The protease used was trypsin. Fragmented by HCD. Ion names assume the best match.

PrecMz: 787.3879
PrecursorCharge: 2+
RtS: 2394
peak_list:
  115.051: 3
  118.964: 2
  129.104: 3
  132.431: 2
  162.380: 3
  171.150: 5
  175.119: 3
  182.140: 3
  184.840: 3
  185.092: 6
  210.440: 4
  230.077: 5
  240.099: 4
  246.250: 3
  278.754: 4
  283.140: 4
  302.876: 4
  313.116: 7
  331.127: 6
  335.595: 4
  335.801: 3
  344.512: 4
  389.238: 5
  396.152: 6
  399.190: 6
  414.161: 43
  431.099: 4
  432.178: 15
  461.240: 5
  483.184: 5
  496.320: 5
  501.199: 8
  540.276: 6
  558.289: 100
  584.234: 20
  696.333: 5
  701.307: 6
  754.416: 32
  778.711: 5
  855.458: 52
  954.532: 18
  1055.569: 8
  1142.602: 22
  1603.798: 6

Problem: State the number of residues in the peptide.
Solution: Length: 15 residues.

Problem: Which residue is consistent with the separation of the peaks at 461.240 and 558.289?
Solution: The match is proline (P): gap 97.049, residue mass 97.053.

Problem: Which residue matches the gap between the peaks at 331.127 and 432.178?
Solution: Taking the difference yields 101.051, in agreement with threonine (T), residue mass 101.048.

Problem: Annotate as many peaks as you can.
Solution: 461.24 y4; 558.29 y5; 754.42 y7; 855.46 y8; 954.53 y9; 1055.57 y10; 1142.60 y11; 115.05 b1; 230.08 b2; 331.13 b3; 432.18 b4; 129.10 y1-H2O; 540.28 y5-H2O; 313.12 b3-H2O; 414.16 b4-H2O; 501.20 b5-H2O; 701.31 b7-H2O; 283.14 int. PGQ

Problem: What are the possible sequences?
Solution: [+43.0058]-ADTTSTVTPVPGQEK (confidence 0.99)

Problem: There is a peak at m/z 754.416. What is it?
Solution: The peak at m/z 754.416 is the ion y7, which here means the last 7 residues (PVPGQEK), charge 1+.

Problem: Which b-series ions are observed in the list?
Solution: b1, b2, b3 and b4.